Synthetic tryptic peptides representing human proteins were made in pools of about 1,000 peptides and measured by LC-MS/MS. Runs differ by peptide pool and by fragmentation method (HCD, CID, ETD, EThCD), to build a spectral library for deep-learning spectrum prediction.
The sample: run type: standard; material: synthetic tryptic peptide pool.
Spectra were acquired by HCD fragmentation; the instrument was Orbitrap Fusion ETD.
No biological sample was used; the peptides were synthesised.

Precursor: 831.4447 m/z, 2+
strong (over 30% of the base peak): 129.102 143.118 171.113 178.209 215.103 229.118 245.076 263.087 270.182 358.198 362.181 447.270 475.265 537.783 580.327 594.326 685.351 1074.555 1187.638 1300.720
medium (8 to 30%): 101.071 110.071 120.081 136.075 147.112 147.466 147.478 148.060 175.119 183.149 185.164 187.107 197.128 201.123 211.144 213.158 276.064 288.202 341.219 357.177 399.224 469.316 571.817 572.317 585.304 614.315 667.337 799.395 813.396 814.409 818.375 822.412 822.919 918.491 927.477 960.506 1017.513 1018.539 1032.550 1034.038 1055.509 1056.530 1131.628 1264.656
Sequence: AVVESQAFKNILVDE
Chance of being right: 99%
Close rivals: none found
PTMs: none
Calculated monoisotopic mass: 1660.8672 Da
Mass error: +4.6 ppm
Backbone bonds with an ion: 11 of 14
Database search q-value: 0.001
Peptide ends: one end was not made by the enzyme
Stretches of unproven order: A1-V2, S5-Q6, F8-K9
Fragment assignments:
m/z 263.087: y2
m/z 1187.638: b11
m/z 1074.555: b10
m/z 171.113: b2
m/z 475.265: internal QAFK
m/z 1300.720: b12
m/z 537.783: b10^2
m/z 270.182: b3
m/z 685.351: b7
m/z 229.118: internal VE
m/z 594.326: b11^2
m/z 215.103: internal VD
m/z 143.118: a2
m/z 245.076: y2-18
m/z 822.919: parent-17^2
m/z 399.224: b4
m/z 148.060: y1
m/z 120.081: imm. F
m/z 201.123: internal VE-28
m/z 960.506: b9
m/z 814.409: b8-18
m/z 185.164: internal LV-28
m/z 341.219: internal NIL
m/z 213.158: internal LV
m/z 667.337: b7-18
m/z 614.315: b6
m/z 187.107: internal VD-28
m/z 101.071: imm. Q
m/z 469.316: internal KNIL